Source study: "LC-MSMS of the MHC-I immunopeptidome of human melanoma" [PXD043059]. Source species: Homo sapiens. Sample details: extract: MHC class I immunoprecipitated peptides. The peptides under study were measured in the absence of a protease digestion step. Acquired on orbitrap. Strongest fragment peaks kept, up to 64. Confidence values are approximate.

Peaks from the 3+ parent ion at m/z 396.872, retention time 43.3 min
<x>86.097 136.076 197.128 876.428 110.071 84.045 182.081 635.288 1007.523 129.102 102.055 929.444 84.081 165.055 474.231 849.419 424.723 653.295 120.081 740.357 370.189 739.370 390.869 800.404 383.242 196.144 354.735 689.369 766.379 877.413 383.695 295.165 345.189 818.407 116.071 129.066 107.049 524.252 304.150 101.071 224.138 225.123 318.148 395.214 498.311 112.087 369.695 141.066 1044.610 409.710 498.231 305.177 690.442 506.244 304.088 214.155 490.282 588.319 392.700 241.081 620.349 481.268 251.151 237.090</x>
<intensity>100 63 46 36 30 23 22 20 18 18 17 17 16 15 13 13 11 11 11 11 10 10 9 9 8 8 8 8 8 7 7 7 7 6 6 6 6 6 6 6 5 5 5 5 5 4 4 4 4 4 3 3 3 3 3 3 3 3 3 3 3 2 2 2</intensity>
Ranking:
* QLEETRHLY | 99%
PTMs: none
Calculated monoisotopic mass: 1187.5935 Da
Share of listed intensity explained: 63%
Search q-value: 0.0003
From protein: Golgin subfamily B member 1 (GOLGB1, Q14789)
Neutral mass: 1187.594 Da
Order not fixed by the main ion series: Q1-L2, R6-H7
Ions assigned:
Imm-L/I	86.097
Imm-Y	136.076
b7-H2O	876.428
Imm-H	110.071
Imm-E-H2O	84.045
y1	182.081
b8	1007.523
Imm-E	102.055
y7-H2O	929.444
y7 2+	474.231
b6-NH3	740.357
b6-H2O 2+	370.189
b6-H2O	739.370
precursor-H2O 3+	390.869
y6-H2O	800.404
y5	689.369
b7-NH3	877.413
y2	295.165
y5 2+	345.189
y6	818.407
internal ETRH	524.252
a1	101.071
b2-H2O	224.138
b2-NH3	225.123
internal TRH	395.214
Imm-R-NH3	112.087
y6 2+	409.710
a2	214.155
y4	588.319
internal HL	251.151